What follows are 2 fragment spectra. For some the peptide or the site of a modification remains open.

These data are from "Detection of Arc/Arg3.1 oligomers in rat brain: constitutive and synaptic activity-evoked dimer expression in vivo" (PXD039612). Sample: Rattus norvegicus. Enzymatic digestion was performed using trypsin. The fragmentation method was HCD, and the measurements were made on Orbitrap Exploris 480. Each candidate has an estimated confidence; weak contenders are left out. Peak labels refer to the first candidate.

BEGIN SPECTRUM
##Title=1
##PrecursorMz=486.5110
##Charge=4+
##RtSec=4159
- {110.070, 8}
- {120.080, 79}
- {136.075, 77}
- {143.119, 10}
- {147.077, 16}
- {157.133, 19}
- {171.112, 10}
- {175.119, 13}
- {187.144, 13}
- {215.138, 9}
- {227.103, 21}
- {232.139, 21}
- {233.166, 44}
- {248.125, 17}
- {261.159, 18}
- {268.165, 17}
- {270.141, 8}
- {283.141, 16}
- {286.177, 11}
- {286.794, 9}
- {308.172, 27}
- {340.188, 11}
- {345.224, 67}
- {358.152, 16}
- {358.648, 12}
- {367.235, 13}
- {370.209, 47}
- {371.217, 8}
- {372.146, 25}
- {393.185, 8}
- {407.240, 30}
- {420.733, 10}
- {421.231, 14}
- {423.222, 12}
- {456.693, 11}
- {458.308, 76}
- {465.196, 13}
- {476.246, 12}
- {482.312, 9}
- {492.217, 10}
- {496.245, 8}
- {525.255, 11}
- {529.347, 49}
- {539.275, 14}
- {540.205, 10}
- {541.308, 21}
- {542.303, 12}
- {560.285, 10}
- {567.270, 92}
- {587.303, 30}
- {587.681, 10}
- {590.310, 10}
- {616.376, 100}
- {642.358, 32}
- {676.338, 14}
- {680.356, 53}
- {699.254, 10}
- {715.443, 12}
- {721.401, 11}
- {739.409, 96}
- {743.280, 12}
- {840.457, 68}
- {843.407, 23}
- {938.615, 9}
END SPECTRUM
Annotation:
541.308	y(5)
642.358	y(6)
739.409	y(7)
370.209	y(7)++
840.457	y(8)
420.733	y(8)++
171.112	b(1)
308.172	b(2)
407.240	b(3)
567.270	b(4)
680.356	b(5)
721.401	y(7)-H2O
143.119	a(1)
539.275	a(4)
187.144	internal-IT-CO
215.138	internal-IT
233.166	internal-FI-CO
261.159	internal-FI
393.185	internal-PTGH
110.070	imm H
120.080	imm F
136.075	imm Y
ID: [+57.0215]-IHVC[+57.0215]LYFITPTGHSLK (confidence 0.75); or IH[+57.0215]VC[+57.0215]LYFITPTGHSLK (confidence 0.15)
The fragments leave the site open.
Neutral mass: 1942.015 Da

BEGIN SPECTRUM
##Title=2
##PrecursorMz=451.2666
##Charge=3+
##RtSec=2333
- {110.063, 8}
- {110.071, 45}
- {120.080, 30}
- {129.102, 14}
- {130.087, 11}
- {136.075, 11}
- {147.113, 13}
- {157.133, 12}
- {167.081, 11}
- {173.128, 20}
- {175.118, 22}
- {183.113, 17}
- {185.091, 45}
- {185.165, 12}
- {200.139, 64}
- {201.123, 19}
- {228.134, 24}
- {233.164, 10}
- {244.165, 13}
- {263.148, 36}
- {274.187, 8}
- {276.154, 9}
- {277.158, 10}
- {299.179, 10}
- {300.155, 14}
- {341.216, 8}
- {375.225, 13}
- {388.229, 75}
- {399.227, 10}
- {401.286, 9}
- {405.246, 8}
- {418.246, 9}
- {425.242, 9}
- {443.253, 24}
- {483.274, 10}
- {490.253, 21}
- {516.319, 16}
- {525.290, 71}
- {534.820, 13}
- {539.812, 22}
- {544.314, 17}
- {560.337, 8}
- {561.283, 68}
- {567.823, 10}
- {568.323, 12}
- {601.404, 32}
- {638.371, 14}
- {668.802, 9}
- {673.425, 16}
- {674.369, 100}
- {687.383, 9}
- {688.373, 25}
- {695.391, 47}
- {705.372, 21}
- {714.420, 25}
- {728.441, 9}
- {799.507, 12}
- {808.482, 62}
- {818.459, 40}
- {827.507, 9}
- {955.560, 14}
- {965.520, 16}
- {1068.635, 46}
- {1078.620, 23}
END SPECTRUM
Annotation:
175.118	y(1)
274.187	y(2)
388.229	y(3)
525.290	y(4)
263.148	y(4)++
638.371	y(5)
695.391	y(6)
808.482	y(7)
418.246	y(11)+++
201.123	b(2)
544.314	b(5)
714.420	b(7)
827.507	b(8)
539.812	b(10)++
567.823	y(10)-NH3++
183.113	b(2)-H2O
173.128	a(2)
516.319	a(5)
799.507	a(8)
110.071	imm H
568.323	y(10)-NH3++ isotope
ID: VTMLVLGLHNVR (confidence 0.75)
Neutral mass: 1350.778 Da